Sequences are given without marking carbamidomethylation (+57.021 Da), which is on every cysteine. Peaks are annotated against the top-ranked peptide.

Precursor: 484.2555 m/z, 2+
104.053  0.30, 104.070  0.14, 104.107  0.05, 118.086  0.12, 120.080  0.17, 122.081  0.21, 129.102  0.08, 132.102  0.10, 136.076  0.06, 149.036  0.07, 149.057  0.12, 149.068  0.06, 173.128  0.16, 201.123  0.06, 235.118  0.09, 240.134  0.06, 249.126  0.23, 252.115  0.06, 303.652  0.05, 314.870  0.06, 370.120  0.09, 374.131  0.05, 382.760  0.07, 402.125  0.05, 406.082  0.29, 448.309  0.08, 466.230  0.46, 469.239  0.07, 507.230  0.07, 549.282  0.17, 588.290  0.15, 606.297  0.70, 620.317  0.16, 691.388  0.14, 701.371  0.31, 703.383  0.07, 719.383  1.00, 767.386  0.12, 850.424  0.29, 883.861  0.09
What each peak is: 118.086: y1 | 249.126: y2 | 235.118: b2 | 507.230: b5 | 606.297: b6 | 303.652: b6 2+ | 719.383: b7 | 850.424: b8 | 588.290: b6-H2O | 701.371: b7-H2O | 691.388: a7 | 469.239: int. PNSAV | 104.053: imm. M
Peptide call: HPNSAVLMV (98%)
Modified residues: none
Error: +0.8 ppm
Protein: WD repeat-containing protein 43 (WDR43, Q15061)
Order not fixed by the main ion series: H1-P2, N3-A5

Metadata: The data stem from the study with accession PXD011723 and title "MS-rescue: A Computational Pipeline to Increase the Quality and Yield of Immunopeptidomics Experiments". Sample from Homo sapiens. Conditions of this sample: strain: Jurkat; material: cells; health: T-cell acute lymphoblastic leukemia; treatment: lysis with sodium deoxycholate; dose: 0.25% (w/v); extract: HLA class I immunoprecipitation (W6/32); fraction: pooled odd fractions. The peptides were not produced by a protease digestion step. Measured on Orbitrap Fusion Lumos.